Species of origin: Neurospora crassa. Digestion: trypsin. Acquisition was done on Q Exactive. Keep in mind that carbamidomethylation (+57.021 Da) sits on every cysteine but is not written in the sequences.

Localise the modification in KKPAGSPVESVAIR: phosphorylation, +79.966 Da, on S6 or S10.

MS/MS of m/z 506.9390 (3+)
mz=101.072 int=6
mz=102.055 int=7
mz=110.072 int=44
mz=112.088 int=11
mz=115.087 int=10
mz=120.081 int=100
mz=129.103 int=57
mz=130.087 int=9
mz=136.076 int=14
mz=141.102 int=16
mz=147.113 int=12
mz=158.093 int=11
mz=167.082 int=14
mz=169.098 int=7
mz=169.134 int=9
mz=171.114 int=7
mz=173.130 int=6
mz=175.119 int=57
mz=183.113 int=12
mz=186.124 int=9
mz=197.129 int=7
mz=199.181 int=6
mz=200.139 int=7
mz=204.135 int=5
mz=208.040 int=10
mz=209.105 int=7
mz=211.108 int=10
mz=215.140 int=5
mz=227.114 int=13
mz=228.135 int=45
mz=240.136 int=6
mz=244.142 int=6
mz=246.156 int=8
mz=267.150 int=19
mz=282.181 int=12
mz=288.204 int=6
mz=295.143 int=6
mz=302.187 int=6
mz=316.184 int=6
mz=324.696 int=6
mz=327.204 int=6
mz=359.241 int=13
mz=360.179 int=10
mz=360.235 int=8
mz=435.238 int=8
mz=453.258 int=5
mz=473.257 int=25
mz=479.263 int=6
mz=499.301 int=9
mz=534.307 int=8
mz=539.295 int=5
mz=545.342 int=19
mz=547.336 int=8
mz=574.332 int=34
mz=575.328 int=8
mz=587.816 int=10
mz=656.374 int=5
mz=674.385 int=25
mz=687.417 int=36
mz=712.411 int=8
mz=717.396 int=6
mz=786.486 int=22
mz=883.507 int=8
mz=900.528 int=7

KKPAGS[Phospho]PVESVAIR, modified at S6. The modification must be on S6, not on S10, to fit y5 at 545.342 and y6 at 674.385.

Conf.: secure
Interpreted peaks:
175.119  y1 +R
288.204  y2 +I
359.241  y3 +A
545.342  y5 +SV
674.385  y6 +E
129.103  b2^2 +KK
158.093  y1-17
656.374  y6-18
324.696  b7-98^2
102.055  immonium E
112.088  immonium R-17